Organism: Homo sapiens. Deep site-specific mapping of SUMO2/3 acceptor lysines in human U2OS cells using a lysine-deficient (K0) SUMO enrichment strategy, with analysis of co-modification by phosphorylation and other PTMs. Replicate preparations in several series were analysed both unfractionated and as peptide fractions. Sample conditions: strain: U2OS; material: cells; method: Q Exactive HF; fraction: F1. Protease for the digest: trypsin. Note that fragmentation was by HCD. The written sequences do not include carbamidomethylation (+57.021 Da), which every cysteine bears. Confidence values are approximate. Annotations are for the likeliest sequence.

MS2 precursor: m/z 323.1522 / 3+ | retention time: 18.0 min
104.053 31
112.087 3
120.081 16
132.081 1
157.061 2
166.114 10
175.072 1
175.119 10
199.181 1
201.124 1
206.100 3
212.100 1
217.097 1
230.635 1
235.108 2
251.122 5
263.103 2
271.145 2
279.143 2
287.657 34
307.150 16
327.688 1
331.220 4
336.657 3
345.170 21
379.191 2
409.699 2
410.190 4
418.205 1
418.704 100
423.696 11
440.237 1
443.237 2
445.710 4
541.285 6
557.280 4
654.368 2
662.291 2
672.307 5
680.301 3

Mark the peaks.
175.119 y1; 331.220 y2; 166.114 y2^2+; 230.635 y3^2+; 287.657 y4^2+; 345.170 y5^2+; 418.704 y6^2+; 443.237 y3-17; 557.280 y4-17; 279.143 y4-17^2+; 672.307 y5-17; 336.657 y5-17^2+; 409.699 y6-18^2+; 410.190 y6-17^2+; 251.122 a2; 235.108 int. FD-28; 263.103 int. FD; 104.053 M immonium; 112.087 R-17 immonium; 120.081 F immonium

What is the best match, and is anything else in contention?
MFDNERR
P(correct): 99%

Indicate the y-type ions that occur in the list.
y1, y2, y3, y4, y5 and y6.

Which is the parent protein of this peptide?
E3 ubiquitin-protein ligase RNF169 (RNF169, Q8NCN4), residues 679 to 685.